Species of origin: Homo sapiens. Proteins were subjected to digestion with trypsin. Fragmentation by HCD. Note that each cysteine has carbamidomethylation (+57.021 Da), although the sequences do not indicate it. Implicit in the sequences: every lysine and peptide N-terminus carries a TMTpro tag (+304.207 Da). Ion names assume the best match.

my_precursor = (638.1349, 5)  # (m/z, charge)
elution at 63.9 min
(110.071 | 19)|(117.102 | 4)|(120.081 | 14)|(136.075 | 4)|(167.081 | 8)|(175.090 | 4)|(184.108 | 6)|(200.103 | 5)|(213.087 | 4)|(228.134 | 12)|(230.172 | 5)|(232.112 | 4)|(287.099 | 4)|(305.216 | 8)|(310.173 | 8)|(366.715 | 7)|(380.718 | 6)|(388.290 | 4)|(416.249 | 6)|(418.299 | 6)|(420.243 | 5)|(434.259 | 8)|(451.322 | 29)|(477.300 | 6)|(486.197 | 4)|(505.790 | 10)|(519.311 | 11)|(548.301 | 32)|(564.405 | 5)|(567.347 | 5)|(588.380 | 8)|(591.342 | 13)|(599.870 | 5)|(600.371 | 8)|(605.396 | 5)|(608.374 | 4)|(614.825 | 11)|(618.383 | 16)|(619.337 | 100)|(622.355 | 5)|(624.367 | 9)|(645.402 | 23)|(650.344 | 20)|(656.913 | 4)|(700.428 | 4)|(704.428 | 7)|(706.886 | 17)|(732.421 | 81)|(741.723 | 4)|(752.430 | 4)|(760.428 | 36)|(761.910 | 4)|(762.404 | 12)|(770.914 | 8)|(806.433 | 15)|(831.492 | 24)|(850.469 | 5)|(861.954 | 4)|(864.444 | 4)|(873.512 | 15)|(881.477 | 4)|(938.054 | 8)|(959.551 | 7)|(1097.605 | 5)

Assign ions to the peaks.
H immonium (110.071), internal QA (200.103), internal VQ (228.134), internal DGN (287.099), whole tag (305.216), y4²⁺ (380.718), b1 (434.259), y1 (451.322), y6²⁺ (505.790), b2 (548.301), y2 (588.380), a3 (591.342), y8²⁺ (614.825), b3 (619.337), y3 (645.402), y9²⁺ (650.344), a4 (704.428), y10²⁺ (706.886), b4 (732.421), y4 (760.428), y11-H2O²⁺ (761.910), y11-NH3²⁺ (762.404), y11²⁺ (770.914), y12²⁺ (806.433), b5 (831.492), y13-NH3²⁺ (861.954), y5 (873.512), b6 (959.551), y7 (1097.605)

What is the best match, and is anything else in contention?
ENALVQMADGNQAQLAMSHLN[+0.9840]GHK - 99%

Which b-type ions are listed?
b1, b2, b3, b4, b5 and b6.

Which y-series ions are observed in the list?
y1, y2, y3, y4, y5, y6, y7, y8, y9, y10, y11 and y12.